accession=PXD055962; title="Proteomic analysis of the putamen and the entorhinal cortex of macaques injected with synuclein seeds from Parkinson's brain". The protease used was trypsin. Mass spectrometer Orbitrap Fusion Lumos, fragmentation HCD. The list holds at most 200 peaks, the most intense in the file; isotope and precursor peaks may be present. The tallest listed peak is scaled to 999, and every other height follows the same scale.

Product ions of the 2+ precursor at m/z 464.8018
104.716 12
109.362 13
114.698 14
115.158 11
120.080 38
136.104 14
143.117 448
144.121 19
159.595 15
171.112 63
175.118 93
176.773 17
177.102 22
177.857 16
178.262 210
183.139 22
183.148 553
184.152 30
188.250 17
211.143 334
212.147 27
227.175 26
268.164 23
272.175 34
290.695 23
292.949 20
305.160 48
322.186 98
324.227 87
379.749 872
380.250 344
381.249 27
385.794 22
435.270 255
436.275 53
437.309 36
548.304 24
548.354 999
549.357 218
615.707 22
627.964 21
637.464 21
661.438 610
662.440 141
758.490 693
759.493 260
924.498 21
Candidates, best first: {"GLPLLLFR": "98%"}
Mods: none
Monoisotopic mass: 927.5906 Da
Mass error: -1.6 ppm
Share of listed intensity explained: 91%
Bonds covered: 6 of 7
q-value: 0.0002
Measured neutral mass: 927.589 Da
Order taken from the database: G1-L2
Interpreted peaks:
m/z 175.118: y1
m/z 322.186: y2
m/z 435.270: y3
m/z 548.354: y4
m/z 661.438: y5
m/z 758.490: y6
m/z 379.749: y6(2+)
m/z 171.112: b2
m/z 268.164: b3
m/z 305.160: y2-NH3
m/z 143.117: a2
m/z 183.148: internal LP-CO
m/z 211.143: internal LP
m/z 227.175: internal LL
m/z 324.227: internal LPL
m/z 437.309: internal LPLL
m/z 120.080: imm F
m/z 144.121: a2 iso1
m/z 184.152: internal LP-CO iso1
m/z 212.147: internal LP iso1
m/z 380.250: y6(2+) iso1
m/z 436.275: y3 iso1
m/z 549.357: y4 iso1
m/z 662.440: y5 iso1
m/z 759.493: y6 iso1